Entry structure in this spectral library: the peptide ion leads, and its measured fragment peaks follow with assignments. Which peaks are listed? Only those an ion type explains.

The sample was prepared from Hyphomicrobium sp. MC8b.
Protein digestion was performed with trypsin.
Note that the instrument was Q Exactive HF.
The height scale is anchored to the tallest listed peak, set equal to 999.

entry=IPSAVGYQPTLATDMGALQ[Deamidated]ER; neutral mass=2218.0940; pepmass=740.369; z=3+
> 175.119|999 y1
> 805.386|776 y7
> 674.350|746 y6
> 816.428|559 b8
> 1021.457|507 y9
> 1092.500|451 y10
> 171.112|405 int AV
> 304.162|393 y2
> 181.096|374 int PT-H2O
> 920.419|364 y8
> 228.135|292 int AVG
> 996.508|263 b10-H2O
> 688.365|250 b7
> 183.149|227 a2
> 355.199|216 int PSAV
> 1205.573|212 y11
> 157.098|195 int VG
> 215.138|166 int TL
> 575.286|124 int PSAVGY
> 256.129|119 int PSA
> 199.108|115 int PT
> 158.092|104 y1-NH3
> 468.282|93 b5
> 433.204|92 y3
> 238.118|88 int PSA-H2O
> 1014.509|85 b10
> 217.081|85 int TD
> 349.151|84 int GYQ
> 617.326|84 y5
> 226.119|82 int QP
> 546.284|75 y4
//
Certainty: fairly high

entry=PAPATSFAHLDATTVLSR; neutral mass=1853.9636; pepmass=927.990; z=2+
> 1112.609|999 y10
> 975.550|767 y9
> 843.945|707 y16 2+
> 862.462|672 y8
> 1183.642|634 y11
> 747.438|615 y7
> 169.097|499 b2
> 1330.714|400 y12
> 141.102|328 a2
> 1417.745|323 y13
> 175.119|261 y1
> 252.135|223 int PAT-H2O
> 835.438|222 y16-NH3 2+
> 270.145|203 int PAT
> 1518.787|201 y14
> 834.945|187 y16-H2O 2+
> 759.901|95 y14 2+
> 1686.882|86 y16
> 337.187|76 b4
> 556.809|70 y10 2+
> 676.395|68 y6
> 709.371|63 y13 2+
> 309.193|56 a4
//
Certainty: high